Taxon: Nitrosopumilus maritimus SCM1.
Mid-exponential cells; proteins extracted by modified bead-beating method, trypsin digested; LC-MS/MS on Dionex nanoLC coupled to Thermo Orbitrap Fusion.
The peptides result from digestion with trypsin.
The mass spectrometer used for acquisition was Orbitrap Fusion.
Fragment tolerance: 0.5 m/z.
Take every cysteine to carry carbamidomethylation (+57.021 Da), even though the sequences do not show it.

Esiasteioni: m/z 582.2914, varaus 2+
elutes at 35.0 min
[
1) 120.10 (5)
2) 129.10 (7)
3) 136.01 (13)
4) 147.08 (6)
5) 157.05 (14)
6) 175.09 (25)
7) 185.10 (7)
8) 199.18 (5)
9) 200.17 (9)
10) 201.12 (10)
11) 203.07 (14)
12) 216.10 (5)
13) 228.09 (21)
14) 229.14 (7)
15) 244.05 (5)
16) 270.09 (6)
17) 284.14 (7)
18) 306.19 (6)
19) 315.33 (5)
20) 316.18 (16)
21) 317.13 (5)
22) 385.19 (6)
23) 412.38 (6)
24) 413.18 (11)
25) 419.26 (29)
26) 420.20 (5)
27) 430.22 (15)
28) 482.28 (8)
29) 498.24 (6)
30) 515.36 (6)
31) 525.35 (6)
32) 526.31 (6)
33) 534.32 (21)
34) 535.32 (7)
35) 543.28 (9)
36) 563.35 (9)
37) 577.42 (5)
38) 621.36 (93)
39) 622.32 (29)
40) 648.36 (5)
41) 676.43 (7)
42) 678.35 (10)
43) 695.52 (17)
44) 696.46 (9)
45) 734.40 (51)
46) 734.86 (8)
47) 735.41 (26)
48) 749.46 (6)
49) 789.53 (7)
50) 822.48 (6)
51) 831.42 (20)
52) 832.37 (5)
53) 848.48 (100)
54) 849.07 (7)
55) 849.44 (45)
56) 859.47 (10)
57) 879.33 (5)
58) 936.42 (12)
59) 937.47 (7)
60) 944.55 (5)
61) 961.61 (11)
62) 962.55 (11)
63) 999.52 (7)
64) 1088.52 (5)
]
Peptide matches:
#1 SDINLSDLMR | 0.99
Calculated monoisotopic mass: 1162.5652 Da
Error: +2.6 ppm
Explained intensity: 57%
Protein: Phosphoesterase DHHA1 (Nmar_1509, A9A4V1)
Protein positions: 417-426
Organism: Nitrosopumilus maritimus
Stretches of unproven order: S1-D2, M9-R10
Peak labels:
306.19  y2
419.26  y3
534.32  y4
621.36  y5
734.40  y6
848.48  y7
961.61  y8
203.07  b2
316.18  b3
430.22  b4
543.28  b5
157.05  y1-H2O
831.42  y7-NH3
944.55  y8-NH3
185.10  b2-H2O
413.18  b4-NH3
525.35  b5-H2O
515.36  a5
175.09  a2 or y1
420.20  y3 M+1
535.32  y4 M+1
622.32  y5 M+1
832.37  y7-NH3 M+1